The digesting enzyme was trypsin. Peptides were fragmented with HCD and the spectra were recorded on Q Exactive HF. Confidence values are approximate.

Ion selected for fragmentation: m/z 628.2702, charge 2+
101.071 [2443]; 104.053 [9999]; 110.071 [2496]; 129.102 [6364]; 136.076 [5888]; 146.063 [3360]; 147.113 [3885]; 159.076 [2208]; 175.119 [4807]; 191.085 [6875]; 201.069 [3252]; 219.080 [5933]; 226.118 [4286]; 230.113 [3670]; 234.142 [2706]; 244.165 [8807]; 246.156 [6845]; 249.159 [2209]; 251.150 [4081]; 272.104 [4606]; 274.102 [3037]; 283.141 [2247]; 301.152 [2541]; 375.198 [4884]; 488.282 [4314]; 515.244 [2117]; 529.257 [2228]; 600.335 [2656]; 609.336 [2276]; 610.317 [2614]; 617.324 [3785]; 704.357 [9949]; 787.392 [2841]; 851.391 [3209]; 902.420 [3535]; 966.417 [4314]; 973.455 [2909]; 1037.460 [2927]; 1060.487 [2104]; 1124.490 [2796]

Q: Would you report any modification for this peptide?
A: Yes, the peptide is modified: oxidation on M5.

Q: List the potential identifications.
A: MSADM[Oxidation]SEIEAR, firm

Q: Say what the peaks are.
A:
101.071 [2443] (?); 104.053 [9999] (immonium M); 110.071 [2496] (?); 129.102 [6364] (?); 136.076 [5888] (?); 146.063 [3360] (?); 147.113 [3885] (?); 159.076 [2208] (SA internal); 175.119 [4807] (y1); 191.085 [6875] (a2); 201.069 [3252] (b2-H2O); 219.080 [5933] (b2); 226.118 [4286] (?); 230.113 [3670] (?); 234.142 [2706] (?); 244.165 [8807] (?); 246.156 [6845] (y2); 249.159 [2209] (?); 251.150 [4081] (?); 272.104 [4606] (b3-H2O); 274.102 [3037] (SAD internal); 283.141 [2247] (?); 301.152 [2541] (?); 375.198 [4884] (y3); 488.282 [4314] (y4); 515.244 [2117] (?); 529.257 [2228] (?); 600.335 [2656] (?); 609.336 [2276] (?); 610.317 [2614] (?); 617.324 [3785] (y5); 704.357 [9949] (y6); 787.392 [2841] (y7-CH4SO); 851.391 [3209] (y7); 902.420 [3535] (y8-CH4SO); 966.417 [4314] (y8); 973.455 [2909] (y9-CH4SO); 1037.460 [2927] (y9); 1060.487 [2104] (y10-CH4SO); 1124.490 [2796] (y10)

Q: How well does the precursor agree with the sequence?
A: Against the calculated m/z of 628.2683, the error is +3.0 ppm.

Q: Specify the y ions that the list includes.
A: y1, y2, y3, y4, y5, y6, y7, y8, y9 and y10.